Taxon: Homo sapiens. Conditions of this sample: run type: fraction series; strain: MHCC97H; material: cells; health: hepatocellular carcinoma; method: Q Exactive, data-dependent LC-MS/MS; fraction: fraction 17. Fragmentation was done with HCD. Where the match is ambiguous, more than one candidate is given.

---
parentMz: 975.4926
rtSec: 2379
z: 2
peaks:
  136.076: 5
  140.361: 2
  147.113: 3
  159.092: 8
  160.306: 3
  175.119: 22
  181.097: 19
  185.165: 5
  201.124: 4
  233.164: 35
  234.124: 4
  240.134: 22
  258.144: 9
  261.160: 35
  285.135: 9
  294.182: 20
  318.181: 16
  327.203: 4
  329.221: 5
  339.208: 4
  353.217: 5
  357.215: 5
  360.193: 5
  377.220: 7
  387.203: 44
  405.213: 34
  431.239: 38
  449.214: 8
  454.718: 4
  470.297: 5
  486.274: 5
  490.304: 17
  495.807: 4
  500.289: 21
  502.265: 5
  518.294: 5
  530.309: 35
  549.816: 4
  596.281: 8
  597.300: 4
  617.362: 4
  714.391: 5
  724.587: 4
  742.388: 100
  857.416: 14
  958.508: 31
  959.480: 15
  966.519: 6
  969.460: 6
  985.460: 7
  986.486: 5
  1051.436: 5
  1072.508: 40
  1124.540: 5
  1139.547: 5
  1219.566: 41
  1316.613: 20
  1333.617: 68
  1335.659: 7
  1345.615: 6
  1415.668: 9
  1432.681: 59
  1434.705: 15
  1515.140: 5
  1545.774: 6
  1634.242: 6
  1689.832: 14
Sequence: FLGSIVNFSQDPDVHFK, probability 0.99
Mods: none
Monoisotopic mass: 1948.9683 Da
Bonds covered: 14 of 16
Source protein: Clathrin heavy chain 1 (CLTC, Q00610)
Residues: 714-730
Measured neutral mass: 1948.971 Da
Stretches of unproven order: F1-L2, P12-D13
Annotated peaks:
y1+: 147.113
SI internal: 201.124
a2+: 233.164
LGS-H2O internal: 240.134
LGS internal: 258.144
b2+: 261.160
HF internal: 285.135
y2+: 294.182
b3+: 318.181
IVN internal: 327.203
GSIV internal: 357.215
a4+: 377.220
b4-H2O+: 387.203
b4+: 405.213
y3+: 431.239
PDVH internal: 449.214
a5+: 490.304
b5-H2O+: 500.289
b5+: 518.294
y4+: 530.309
PDVHF internal: 596.281
b6+: 617.362
b7-NH3+: 714.391
y6+: 742.388
y7+: 857.416
y8+: 985.460
y9+: 1072.508
y10+: 1219.566
y11-NH3+: 1316.613
y11+: 1333.617
y12-NH3+: 1415.668
y12+: 1432.681
y13+: 1545.774
y15+: 1689.832